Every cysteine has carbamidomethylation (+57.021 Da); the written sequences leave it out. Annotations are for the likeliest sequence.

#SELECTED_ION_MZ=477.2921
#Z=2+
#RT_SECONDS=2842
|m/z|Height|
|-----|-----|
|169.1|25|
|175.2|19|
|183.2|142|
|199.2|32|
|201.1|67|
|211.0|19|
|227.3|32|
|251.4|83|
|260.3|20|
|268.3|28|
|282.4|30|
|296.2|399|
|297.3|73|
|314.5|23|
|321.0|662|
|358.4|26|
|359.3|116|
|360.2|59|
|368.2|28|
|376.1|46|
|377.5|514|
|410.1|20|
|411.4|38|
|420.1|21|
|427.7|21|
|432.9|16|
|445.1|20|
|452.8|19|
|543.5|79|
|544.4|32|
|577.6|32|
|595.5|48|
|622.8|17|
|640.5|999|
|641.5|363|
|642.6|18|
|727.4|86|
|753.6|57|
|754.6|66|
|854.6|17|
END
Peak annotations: 175.2 is y1+; 183.2 is b2-H2O+; 201.1 is b2+; 296.2 is b3-H2O+; 321.0 is y6++; 359.3 is y3+; 377.5 is y7++; 411.4 is b4+; 543.5 is y5+; 544.4 is y5+ isotope; 577.6 is b6-H2O+; 595.5 is b6+; 640.5 is y6+; 641.5 is y6+ isotope; 753.6 is y7+
Peptide: VTLPAIPSR (confidence 99%)
Chemical formula: C43H76N12O12; Theoretical neutral mass: 952.5706 Da; Intensity explained: 81%; Backbone bonds with an ion: 5 of 8; Order taken from the database: V1-T2, A5-I6, P7-S8

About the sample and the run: Sample organism: Sus scrofa domesticus. The sample: strain: Pietrain; material: epididymal spermatozoa; health: mature fertile; fraction: gel band 18; extract: SDS extraction, SDS-PAGE in-gel tryptic digest. Protease: trypsin. How were the spectra acquired? On LTQ Orbitrap Velos, using CID. The fragment scans are low resolution (about ±0.5 m/z).